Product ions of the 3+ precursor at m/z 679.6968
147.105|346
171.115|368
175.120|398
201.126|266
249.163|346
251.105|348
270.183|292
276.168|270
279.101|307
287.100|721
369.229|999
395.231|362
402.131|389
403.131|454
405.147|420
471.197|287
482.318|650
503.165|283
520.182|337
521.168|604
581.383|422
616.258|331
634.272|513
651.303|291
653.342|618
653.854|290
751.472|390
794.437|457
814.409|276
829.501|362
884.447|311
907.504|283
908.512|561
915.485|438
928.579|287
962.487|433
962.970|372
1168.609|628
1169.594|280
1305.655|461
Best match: IGVMTMVHGDNMGLVLPPR 99%
Mass error: +15.5 ppm
Bonds covered: 10 of 18
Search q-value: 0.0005
Organism: Homo sapiens
Cleavage: one end was not made by the enzyme
Order taken from the database: M4-V7, G9-M12, G13-L14
Annotation:
147.105|346 (unknown)
171.115|368 (b_2)
175.120|398 (y_1)
201.126|266 (unknown)
249.163|346 (unknown)
251.105|348 (unknown)
270.183|292 (b_3)
276.168|270 (unknown)
279.101|307 (unknown)
287.100|721 (internal-GDN)
369.229|999 (y_3)
395.231|362 (unknown)
402.131|389 (unknown)
403.131|454 (unknown)
405.147|420 (unknown)
471.197|287 (unknown)
482.318|650 (y_4)
503.165|283 (unknown)
520.182|337 (unknown)
521.168|604 (unknown)
581.383|422 (y_5)
616.258|331 (unknown)
634.272|513 (unknown)
651.303|291 (unknown)
653.342|618 (y_12++)
653.854|290 (unknown)
751.472|390 (y_7)
794.437|457 (unknown)
814.409|276 (unknown)
829.501|362 (unknown)
884.447|311 (y_16++)
907.504|283 (unknown)
908.512|561 (unknown)
915.485|438 (unknown)
928.579|287 (unknown)
962.487|433 (y_18++)
962.970|372 (unknown)
1168.609|628 (y_11)
1169.594|280 (unknown)
1305.655|461 (y_12)

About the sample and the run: Origin (species): Homo sapiens. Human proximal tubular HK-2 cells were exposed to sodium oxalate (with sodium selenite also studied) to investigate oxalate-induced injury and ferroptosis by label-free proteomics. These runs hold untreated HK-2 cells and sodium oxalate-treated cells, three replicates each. The sample: strain: HK-2; material: cells. Proteolytic enzyme: trypsin. Acquisition details: instrument Q Exactive, fragmentation HCD.